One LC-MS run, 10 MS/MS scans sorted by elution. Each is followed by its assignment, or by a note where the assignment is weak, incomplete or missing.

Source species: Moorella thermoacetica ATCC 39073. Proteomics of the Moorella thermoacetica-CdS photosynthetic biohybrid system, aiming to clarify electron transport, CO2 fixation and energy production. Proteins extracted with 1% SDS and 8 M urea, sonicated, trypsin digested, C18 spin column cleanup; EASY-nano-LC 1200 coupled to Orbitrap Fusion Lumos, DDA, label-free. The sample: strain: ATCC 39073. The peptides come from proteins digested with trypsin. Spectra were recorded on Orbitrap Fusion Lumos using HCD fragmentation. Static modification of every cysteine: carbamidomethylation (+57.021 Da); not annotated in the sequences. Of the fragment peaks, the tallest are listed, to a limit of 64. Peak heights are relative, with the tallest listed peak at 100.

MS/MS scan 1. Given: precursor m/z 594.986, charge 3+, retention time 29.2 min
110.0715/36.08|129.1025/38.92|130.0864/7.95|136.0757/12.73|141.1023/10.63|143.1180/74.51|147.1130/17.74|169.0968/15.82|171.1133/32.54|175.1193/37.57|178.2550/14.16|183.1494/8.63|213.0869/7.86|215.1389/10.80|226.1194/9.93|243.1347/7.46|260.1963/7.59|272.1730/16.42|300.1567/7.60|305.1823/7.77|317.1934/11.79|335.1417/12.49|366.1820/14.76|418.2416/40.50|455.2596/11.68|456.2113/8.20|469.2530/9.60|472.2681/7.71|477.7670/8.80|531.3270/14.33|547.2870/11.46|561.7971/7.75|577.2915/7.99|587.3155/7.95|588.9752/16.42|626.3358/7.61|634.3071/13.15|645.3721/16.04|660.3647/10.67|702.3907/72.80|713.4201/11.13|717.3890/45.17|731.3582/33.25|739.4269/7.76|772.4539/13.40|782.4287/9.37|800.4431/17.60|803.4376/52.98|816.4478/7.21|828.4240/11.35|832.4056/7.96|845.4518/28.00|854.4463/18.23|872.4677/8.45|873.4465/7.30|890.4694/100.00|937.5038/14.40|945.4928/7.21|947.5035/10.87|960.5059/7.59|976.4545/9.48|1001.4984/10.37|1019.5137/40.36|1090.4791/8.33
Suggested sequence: RPAFLQSHQGLTAAER with an M+1 precursor - confident, 99%
Modifications: none; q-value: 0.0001; Observed mass: 1781.936 Da (M+1 peak)
Fragment annotation:
- 717.3890: y7
- 175.1193: y1
- 110.0715: H immonium
- 845.4518: y8
- 800.4431: b7
- 588.9752: precursor-NH3³⁺
- 937.5038: b8
- 772.4539: a7
- 547.2870: y5
- 828.4240: y8-NH3
- 713.4201: b6
- 660.3647: y6
- 469.2530: b8²⁺
- 782.4287: b7-H2O
- 561.7971: b10²⁺
- 472.2681: b4

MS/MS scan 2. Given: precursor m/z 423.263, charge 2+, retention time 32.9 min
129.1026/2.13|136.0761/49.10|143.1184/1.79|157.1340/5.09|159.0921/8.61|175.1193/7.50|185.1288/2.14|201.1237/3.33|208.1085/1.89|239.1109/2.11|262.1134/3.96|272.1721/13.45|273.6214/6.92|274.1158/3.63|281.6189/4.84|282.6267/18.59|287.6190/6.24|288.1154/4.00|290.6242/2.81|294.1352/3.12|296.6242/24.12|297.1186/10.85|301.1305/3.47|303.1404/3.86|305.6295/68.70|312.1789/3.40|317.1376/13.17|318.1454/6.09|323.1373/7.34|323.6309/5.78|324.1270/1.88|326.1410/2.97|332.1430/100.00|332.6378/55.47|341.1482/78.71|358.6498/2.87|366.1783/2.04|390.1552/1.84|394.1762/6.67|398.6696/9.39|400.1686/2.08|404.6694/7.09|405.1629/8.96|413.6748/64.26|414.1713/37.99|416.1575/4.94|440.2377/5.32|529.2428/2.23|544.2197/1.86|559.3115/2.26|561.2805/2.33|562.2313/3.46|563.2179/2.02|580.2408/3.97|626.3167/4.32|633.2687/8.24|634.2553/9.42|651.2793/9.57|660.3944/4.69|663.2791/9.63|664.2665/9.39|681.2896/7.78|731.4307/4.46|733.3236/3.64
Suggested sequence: no confident match
Observed mass: 844.511 Da

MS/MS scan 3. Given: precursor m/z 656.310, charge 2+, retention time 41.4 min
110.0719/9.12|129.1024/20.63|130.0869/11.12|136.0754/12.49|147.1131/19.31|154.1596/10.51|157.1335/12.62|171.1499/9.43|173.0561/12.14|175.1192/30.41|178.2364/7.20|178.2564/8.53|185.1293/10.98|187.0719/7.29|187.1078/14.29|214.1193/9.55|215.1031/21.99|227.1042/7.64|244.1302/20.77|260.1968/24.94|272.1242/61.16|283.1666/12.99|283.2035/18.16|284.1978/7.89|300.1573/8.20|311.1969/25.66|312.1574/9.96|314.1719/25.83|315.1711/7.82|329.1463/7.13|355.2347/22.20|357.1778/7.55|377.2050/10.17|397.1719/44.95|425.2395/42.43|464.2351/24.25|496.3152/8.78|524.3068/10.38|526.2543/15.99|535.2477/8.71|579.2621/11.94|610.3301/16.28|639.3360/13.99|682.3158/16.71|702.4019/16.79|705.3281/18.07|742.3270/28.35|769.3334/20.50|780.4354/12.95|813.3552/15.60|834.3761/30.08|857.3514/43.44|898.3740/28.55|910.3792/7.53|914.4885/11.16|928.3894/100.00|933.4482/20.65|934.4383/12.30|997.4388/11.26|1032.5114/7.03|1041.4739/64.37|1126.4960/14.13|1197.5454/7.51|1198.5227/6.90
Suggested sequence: IAGGAQMFTSGDR with an M+1 precursor - fairly confident, 85%; alternatively other - doubtful, 15%
Modifications: none; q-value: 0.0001; Observed mass: 1310.605 Da (M+1 peak)
Fragment annotation:
- 175.1192: y1
- 682.3158: y6
- 813.3552: y7
- 1126.4960: y11
- 157.1335: a2
- 185.1293: b2
- 535.2477: y5

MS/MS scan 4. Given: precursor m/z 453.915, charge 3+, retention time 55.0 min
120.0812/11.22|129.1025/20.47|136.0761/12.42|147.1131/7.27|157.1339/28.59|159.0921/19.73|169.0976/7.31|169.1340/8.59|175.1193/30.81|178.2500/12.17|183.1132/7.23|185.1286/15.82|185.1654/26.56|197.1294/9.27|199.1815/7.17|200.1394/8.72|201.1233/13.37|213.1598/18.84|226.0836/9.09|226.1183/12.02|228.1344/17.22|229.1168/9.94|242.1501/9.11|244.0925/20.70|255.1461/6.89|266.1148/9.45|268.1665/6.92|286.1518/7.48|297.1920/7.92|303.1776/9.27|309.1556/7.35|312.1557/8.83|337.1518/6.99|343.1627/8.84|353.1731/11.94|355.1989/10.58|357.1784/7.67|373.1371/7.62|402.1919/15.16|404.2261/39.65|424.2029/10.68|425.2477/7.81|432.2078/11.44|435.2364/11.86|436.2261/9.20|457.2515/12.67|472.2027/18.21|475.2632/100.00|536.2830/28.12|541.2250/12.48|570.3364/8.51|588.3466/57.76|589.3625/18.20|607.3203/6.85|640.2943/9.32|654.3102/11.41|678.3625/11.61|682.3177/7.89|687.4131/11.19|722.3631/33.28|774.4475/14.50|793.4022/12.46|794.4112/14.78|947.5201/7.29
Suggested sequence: VENEISVLATQR with an M+1 precursor - confident, 99%
Modifications: none; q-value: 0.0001; Protein's organism: Moorella thermoacetica; Observed mass: 1358.723 Da (M+1 peak)
Fragment annotation:
- 475.2632: y4
- 588.3466: y5
- 404.2261: y3
- 175.1193: y1
- 472.2027: b4
- 774.4475: y7
- 201.1233: a2
- 457.2515: y4-H2O
- 654.3102: b6-H2O
- 687.4131: y6
- 229.1168: b2
- 303.1776: y2
- 343.1627: b3
- 570.3364: y5-H2O
- 357.1784: int. NEI
- 373.1371: int. ENE
- 286.1518: y2-NH3

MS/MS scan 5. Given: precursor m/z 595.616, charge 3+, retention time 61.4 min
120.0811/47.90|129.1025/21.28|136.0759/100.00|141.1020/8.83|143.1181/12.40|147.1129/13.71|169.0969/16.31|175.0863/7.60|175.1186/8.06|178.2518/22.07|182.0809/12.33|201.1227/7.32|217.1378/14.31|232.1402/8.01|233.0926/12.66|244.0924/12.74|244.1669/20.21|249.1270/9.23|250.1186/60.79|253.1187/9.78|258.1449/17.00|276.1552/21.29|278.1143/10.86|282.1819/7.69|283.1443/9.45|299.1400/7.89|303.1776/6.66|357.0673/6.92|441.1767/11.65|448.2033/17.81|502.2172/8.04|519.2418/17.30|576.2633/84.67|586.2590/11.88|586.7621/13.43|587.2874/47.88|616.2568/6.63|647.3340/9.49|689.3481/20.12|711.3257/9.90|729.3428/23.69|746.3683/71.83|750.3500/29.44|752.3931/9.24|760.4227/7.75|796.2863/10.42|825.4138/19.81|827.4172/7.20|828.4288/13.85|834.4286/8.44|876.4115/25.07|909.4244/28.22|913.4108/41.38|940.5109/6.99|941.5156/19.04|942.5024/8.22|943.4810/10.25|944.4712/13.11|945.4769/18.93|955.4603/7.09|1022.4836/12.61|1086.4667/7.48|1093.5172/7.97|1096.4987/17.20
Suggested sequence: GKEEN[+0.9840]GIFYGLGAGDEK - fairly confident, 95%
Modifications: deamidation on N5; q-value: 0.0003; Observed mass: 1783.826 Da
Fragment annotation:
- 136.0759: Y immonium
- 576.2633: y6
- 746.3683: y8
- 120.0811: F immonium
- 909.4244: y9
- 876.4115: b8
- 729.3428: b7
- 276.1552: y2
- 129.1025: y1-H2O
- 689.3481: y7
- 448.2033: y4
- 519.2418: y5
- 1096.4987: b10
- 258.1449: y2-H2O
- 169.0969: b2-NH3
- 147.1129: y1
- 244.0924: int. AGD
- 711.3257: b7-H2O
- 502.2172: y5-NH3
- 616.2568: b6

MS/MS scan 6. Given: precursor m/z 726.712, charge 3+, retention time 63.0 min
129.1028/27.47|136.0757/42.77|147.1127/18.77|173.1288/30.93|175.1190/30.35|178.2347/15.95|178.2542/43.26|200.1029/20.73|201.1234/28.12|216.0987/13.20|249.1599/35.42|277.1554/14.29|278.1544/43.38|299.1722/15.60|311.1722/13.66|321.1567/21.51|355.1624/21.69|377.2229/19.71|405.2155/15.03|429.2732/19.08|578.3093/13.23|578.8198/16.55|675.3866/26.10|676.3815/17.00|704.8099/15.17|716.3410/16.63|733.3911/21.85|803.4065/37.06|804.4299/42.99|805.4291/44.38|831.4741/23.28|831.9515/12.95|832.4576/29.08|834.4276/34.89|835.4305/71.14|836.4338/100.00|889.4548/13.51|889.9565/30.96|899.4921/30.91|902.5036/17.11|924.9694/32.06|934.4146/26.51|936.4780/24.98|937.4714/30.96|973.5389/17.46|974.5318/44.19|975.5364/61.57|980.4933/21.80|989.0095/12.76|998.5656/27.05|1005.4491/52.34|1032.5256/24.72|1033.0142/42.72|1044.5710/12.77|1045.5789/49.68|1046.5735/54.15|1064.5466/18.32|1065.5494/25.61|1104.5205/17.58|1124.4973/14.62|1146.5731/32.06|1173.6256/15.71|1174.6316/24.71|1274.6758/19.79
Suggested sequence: LSQADTSSLKDEAGVNALVMK with an M+1 precursor - confident, 99%
Modifications: none; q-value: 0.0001; Observed mass: 2177.114 Da (M+1 peak)
Fragment annotation:
- 278.1544: y2
- 924.9694: y18²⁺
- 1146.5731: b11
- 889.9565: y17²⁺ isotope
- 173.1288: a2
- 832.4576: y16²⁺ isotope
- 201.1234: b2
- 129.1028: y1-H2O
- 675.3866: y6
- 1032.5256: y20²⁺
- 831.4741: y8
- 980.4933: y19-NH3²⁺
- 1274.6758: y12
- 377.2229: y3
- 147.1127: y1
- 902.5036: y9
- 299.1722: int. NAL
- 311.1722: b3-H2O
- 889.4548: y17²⁺
- 831.9515: y16²⁺
- 989.0095: y19²⁺

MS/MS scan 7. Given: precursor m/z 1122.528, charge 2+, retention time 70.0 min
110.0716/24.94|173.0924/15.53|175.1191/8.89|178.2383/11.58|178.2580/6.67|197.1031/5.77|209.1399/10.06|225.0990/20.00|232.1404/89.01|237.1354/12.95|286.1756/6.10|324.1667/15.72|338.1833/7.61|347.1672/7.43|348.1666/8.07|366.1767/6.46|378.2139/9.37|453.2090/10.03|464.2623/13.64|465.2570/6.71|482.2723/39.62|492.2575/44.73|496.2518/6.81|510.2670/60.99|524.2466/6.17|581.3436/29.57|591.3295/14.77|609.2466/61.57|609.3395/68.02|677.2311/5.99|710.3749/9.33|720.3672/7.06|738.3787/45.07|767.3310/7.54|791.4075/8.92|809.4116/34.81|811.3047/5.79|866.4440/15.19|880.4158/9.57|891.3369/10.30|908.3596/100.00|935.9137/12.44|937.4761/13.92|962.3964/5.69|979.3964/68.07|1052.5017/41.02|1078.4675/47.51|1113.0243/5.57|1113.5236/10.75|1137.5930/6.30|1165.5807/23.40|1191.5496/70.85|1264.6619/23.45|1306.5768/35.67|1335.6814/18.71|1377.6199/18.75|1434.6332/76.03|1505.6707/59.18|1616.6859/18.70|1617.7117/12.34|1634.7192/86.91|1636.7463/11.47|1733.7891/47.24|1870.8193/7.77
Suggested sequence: TALSHVEAGADIVAPSDMMDGR with an M+1 precursor - confident, 99%
Modifications: none; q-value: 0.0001; Observed mass: 2243.041 Da (M+1 peak)
Fragment annotation:
- 908.3596: y8
- 232.1404: y2
- 1634.7192: y16
- 1434.6332: y14
- 1191.5496: y11
- 979.3964: y9
- 609.3395: b6
- 609.2466: y5
- 510.2670: b5
- 1505.6707: y15
- 1078.4675: y10
- 1733.7891: y17
- 738.3787: b7
- 492.2575: b5-H2O
- 1052.5017: b11
- 482.2723: a5
- 1306.5768: y12
- 809.4116: b8
- 581.3436: a6
- 110.0716: H immonium
- 1264.6619: b13
- 1165.5807: b12
- 225.0990: int. SH
- 1377.6199: y13
- 1335.6814: b14
- 1616.6859: y16-H2O
- 324.1667: int. SHV
- 173.0924: b2
- 866.4440: b9
- 591.3295: b6-H2O
- 937.4761: b10
- 237.1354: int. HV
- 935.9137: y18²⁺
- 1617.7117: y16-NH3
- 1113.5236: precursor-NH3²⁺
- 891.3369: y8-NH3
- 209.1399: int. HV-CO
- 453.2090: int. SHVE
- 791.4075: b8-H2O
- 175.1191: y1
- 348.1666: int. HVE-H2O
- 1870.8193: y18
- 338.1833: int. LSH
- 347.1672: y3
- 720.3672: b7-H2O
- 366.1767: int. HVE
- 1137.5930: a12
- 286.1756: b3
- 677.2311: int. PSDMMD
- 811.3047: y7
- 197.1031: int. SH-CO
- 1113.0243: precursor-H2O²⁺

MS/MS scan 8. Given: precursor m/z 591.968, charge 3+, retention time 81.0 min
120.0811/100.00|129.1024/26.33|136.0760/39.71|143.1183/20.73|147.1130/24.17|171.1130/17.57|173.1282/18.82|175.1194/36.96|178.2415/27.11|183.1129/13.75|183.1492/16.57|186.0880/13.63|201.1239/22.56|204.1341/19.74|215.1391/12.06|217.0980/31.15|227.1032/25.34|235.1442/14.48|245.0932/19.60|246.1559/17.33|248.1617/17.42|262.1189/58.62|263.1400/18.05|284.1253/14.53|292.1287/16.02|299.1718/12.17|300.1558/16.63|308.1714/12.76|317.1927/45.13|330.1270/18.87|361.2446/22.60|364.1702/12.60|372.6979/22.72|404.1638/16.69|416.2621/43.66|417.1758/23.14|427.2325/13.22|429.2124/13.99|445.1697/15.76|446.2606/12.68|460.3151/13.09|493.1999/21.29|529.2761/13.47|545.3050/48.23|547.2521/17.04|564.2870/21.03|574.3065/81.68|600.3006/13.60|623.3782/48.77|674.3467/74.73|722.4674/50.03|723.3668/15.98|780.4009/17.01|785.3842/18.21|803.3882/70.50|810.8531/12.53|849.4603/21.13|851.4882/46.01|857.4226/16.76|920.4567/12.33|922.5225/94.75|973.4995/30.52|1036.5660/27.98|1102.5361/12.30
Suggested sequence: LGQQFPEGLEEEVAAR with an M+1 precursor - confident, 99%
Modifications: none; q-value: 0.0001; Observed mass: 1772.882 Da (M+1 peak)
Fragment annotation:
- 120.0811: F immonium
- 574.3065: b5
- 674.3467: y6
- 803.3882: y7
- 545.3050: y5
- 317.1927: y3
- 416.2621: y4
- 175.1194: y1
- 973.4995: y9
- 143.1183: a2
- 785.3842: y7-H2O
- 171.1130: b2
- 246.1559: y2
- 857.4226: b8
- 300.1558: int. EGL
- 284.1253: int. PEG
- 600.3006: y11²⁺
- 427.2325: b4
- 1102.5361: y10
- 299.1718: b3

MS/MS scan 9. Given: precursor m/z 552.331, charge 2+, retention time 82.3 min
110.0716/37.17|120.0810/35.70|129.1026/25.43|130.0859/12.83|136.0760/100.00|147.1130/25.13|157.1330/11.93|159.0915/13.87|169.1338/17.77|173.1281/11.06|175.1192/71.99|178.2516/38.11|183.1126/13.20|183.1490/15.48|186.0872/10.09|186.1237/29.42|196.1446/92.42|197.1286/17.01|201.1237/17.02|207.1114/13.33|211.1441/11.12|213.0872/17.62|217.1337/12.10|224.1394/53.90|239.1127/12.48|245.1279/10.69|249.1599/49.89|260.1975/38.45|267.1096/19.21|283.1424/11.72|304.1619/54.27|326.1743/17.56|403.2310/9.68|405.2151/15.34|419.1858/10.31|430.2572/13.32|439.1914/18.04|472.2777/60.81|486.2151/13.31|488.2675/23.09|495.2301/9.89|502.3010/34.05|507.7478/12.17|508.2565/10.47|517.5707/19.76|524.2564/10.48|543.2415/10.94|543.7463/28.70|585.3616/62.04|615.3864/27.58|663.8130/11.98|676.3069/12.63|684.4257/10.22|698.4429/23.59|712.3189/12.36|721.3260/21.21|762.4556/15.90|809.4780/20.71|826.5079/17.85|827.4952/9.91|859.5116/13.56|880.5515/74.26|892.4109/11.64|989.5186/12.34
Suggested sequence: LYQLLPDLK with an M+1 precursor - confident, 99%
Modifications: none; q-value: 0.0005; Observed mass: 1102.647 Da (M+1 peak)
Fragment annotation:
- 136.0760: Y immonium
- 585.3616: y5
- 472.2777: y4
- 249.1599: a2
- 260.1975: y2
- 129.1026: y1-H2O
- 147.1130: y1
- 698.4429: y6
- 809.4780: y7-NH3
- 826.5079: y7
- 326.1743: int. LPD
- 405.2151: b3
- 130.0859: y1-NH3

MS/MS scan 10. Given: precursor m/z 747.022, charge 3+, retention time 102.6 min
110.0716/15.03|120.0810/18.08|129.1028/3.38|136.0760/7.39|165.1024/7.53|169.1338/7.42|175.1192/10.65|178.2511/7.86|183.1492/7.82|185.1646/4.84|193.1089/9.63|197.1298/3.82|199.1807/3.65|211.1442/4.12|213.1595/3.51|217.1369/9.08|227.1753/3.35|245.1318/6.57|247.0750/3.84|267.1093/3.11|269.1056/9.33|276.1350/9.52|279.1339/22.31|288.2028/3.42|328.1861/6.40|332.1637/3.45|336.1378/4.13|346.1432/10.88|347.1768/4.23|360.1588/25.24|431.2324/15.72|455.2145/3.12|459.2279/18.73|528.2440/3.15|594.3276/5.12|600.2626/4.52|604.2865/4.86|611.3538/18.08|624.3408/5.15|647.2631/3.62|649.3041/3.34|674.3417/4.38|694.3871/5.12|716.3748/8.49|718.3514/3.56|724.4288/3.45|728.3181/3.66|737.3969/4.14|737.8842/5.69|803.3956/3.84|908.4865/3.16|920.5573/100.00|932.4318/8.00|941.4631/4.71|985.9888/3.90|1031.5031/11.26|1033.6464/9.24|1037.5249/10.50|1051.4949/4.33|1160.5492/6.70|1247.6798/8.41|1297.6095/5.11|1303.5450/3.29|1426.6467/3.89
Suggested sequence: HMSMIIVEHEVEEALEADR with an M+1 precursor - confident, 99%
Modifications: none; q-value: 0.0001; Protein's organism: Moorella thermoacetica; Observed mass: 2238.044 Da (M+1 peak)
Fragment annotation:
- 110.0716: H immonium
- 1031.5031: y9
- 175.1192: y1
- 269.1056: b2
- 932.4318: y8
- 1160.5492: y10
- 1297.6095: y11
- 604.2865: b10²⁺
- 941.4631: b8
- 600.2626: b5
- 674.3417: y6
- 1426.6467: y12
- 803.3956: y7
- 718.3514: b12²⁺
- 649.3041: y11²⁺